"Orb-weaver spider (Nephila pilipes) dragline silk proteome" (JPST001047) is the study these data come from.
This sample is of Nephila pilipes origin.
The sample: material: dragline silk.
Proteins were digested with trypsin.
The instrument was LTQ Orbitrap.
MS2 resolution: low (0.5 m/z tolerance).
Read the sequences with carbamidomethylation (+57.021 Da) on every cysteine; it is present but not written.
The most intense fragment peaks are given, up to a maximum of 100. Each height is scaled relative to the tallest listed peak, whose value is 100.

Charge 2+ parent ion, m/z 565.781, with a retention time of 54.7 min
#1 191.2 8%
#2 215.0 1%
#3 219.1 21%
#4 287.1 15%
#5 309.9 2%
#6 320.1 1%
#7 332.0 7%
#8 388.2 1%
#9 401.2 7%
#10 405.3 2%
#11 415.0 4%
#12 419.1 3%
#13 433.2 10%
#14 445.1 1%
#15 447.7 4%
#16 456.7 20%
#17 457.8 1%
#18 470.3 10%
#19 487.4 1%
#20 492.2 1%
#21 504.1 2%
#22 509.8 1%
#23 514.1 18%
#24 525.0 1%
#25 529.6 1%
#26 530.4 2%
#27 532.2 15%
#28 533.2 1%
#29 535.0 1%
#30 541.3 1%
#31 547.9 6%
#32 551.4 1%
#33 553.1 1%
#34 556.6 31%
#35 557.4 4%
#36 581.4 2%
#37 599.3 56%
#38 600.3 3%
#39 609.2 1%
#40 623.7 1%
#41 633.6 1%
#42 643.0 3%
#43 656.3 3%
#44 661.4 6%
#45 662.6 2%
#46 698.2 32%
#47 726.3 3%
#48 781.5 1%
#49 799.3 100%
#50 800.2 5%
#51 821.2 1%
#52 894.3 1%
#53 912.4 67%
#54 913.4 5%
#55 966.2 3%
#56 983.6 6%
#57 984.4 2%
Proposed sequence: FAITVECYK
Estimated confidence: confident
Chemical formula: C52H79N11O15S; Theoretical neutral mass: 1129.5478 Da; Explained intensity: 79%; Cleavages seen: 5 of 8; From protein: Uncharacterized protein (NPIL_96521, A0A8X6PUR8); Residues: 17-25
Peak annotations:
- 191.2: a2
- 219.1: b2
- 332.0: b3
- 415.0: b4-18
- 433.2: b4
- 447.7: y7-18(2+)
- 456.7: y7(2+)
- 470.3: y3
- 532.2: b5
- 533.2: b5 M+1
- 556.6: precursor-18(2+)
- 599.3: y4
- 600.3: y4 M+1
- 661.4: b6
- 698.2: y5
- 799.3: y6
- 800.2: y6 M+1
- 912.4: y7
- 913.4: y7 M+1